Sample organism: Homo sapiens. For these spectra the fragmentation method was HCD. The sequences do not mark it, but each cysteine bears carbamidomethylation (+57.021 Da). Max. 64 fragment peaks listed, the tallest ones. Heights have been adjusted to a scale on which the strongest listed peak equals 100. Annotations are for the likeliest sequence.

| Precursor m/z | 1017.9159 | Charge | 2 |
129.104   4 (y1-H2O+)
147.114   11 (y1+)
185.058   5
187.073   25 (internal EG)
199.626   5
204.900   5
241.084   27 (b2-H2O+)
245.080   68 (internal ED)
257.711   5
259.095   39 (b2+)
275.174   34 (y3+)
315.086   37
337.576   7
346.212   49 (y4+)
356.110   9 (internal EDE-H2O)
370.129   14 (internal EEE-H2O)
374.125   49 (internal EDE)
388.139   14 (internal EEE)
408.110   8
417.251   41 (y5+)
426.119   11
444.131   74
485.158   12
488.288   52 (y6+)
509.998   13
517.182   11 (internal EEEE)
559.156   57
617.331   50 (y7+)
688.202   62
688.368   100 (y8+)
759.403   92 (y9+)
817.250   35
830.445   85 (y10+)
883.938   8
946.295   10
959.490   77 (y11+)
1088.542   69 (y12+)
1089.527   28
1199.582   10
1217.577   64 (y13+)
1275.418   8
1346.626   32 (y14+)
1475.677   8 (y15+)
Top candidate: EEGEDEEEEEAAAEAAAGAK (75%) or EEEGDEEEEEAAAEAAAGAK (20%)
The peaks leave doubt about the order of one residue pair.
Observed mass: 2033.817 Da